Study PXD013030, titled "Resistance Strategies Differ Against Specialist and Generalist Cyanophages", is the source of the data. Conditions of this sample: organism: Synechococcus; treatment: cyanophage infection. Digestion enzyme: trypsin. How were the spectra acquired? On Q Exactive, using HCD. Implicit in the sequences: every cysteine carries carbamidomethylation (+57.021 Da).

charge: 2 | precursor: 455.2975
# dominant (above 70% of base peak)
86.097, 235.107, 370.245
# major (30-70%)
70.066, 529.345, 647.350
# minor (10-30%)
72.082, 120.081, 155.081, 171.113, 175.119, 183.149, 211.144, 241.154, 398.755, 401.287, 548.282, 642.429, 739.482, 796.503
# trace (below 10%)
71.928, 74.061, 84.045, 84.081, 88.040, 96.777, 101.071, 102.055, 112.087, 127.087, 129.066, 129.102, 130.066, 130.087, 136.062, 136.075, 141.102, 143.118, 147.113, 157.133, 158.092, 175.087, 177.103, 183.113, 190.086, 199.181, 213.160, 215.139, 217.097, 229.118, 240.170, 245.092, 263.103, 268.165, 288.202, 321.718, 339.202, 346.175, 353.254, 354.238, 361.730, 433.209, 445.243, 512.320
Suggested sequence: LGPLQLLR
Conf.: 0.99
Runners-up: none
Modified residues: none
Theoretical neutral mass: 908.5807 Da
Precursor mass error: -0.3 ppm
Bonds covered: 7 of 7
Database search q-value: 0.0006
Neutral mass: 908.580 Da
Labelled peaks: imm. P (70.066), imm. Q-NH3 (84.045), imm. L/I (86.097), imm. Q (101.071), imm. R-NH3 (112.087), internal GP-CO (127.087), a2 (143.118), internal GP (155.081), y1-NH3 (158.092), b2 (171.113), y1 (175.119), internal PL-CO (183.149), internal PL (211.144), a3 (240.170), b3 (268.165), y2 (288.202), y5++ (321.718), internal PLQ (339.202), y6-NH3++ (361.730), y6++ (370.245), y7++ (398.755), y3 (401.287), y4-NH3 (512.320), y4 (529.345), y5 (642.429), y6 (739.482), y7 (796.503)